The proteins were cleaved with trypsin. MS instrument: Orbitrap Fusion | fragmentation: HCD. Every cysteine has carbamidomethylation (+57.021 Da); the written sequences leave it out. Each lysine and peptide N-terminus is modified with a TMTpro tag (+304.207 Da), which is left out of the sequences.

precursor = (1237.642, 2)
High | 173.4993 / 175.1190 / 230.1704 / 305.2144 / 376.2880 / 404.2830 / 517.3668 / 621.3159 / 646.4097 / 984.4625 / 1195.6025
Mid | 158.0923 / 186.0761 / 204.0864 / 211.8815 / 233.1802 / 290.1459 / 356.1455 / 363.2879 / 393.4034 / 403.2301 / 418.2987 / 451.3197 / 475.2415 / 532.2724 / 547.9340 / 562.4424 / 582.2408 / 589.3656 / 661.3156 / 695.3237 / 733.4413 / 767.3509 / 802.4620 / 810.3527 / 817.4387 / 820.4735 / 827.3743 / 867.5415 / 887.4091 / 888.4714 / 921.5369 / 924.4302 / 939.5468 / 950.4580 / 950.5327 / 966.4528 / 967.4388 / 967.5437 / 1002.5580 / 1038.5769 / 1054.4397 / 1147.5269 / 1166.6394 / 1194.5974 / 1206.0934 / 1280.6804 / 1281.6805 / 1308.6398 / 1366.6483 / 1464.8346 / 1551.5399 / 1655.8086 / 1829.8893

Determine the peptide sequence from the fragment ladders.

Precursor (2+) at m/z 1237.642: neutral mass 2473.269 Da.

y series read C-terminus first; origin at water plus a proton (19.018):
y1 175.1190: +156.1012 = R
y2 290.1459: +115.0269 = D
y3 403.2301: +113.0842 = L/I
y4 532.2724: +129.0423 = E
y5 661.3156: +129.0432 = E
y7 887.4091: +226.0935 = tentatively E + P, order unknown
y8 984.4625: +97.0534 = P
y10 1194.5974: +210.1349 = tentatively L/I + P, order unknown
y11 1308.6398: +114.0424 = N
Spacing between the final y ion and MH+: 1165.64 = a gap (residues unknown)

b series, N-terminal end first, starting from the mass of a proton (1.007):
b1 404.2830: +403.2757 = V with the terminal +304.21
b2 517.3668: +113.0838 = L/I
b3 646.4097: +129.0429 = E
b4 733.4413: +87.0316 = S
b5 820.4735: +87.0322 = S
b6 967.5437: +147.0702 = F
b7 1038.5769: +71.0332 = A
b8 1166.6394: +128.0625 = Q
b9 1280.6804: +114.0410 = N

These singly charged ions give only part of the sequence: VLESSFAQN{210.1349}P{226.0935}EELDR. Each L may be isoleucine.

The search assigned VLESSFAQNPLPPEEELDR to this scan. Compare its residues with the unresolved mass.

210.1349 Da is PL, whose residues add up to 210.137.
226.0935 Da is PE, whose residues add up to 226.095.
Calculated mass 2473.266 Da; observed 2473.269 Da.

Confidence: 99%
Peak identities: 158.0923 is y1-NH3, 175.1190 is y1, 290.1459 is y2, 305.2144 is whole tag, 356.1455 is internal-PEE, 376.2880 is a1, 403.2301 is y3, 404.2830 is b1, 517.3668 is b2, 532.2724 is y4, 582.2408 is internal-PPEEE, 646.4097 is b3, 661.3156 is y5, 695.3237 is internal-PPEEEL, 733.4413 is b4, 802.4620 is b5-H2O, 820.4735 is b5, 887.4091 is y7, 939.5468 is a6, 966.4528 is y8-H2O, 967.4388 is y8-NH3, 967.5437 is b6, 984.4625 is y8, 1038.5769 is b7, 1166.6394 is b8, 1194.5974 is y10, 1280.6804 is b9, 1281.6805 is b9 13C, 1308.6398 is y11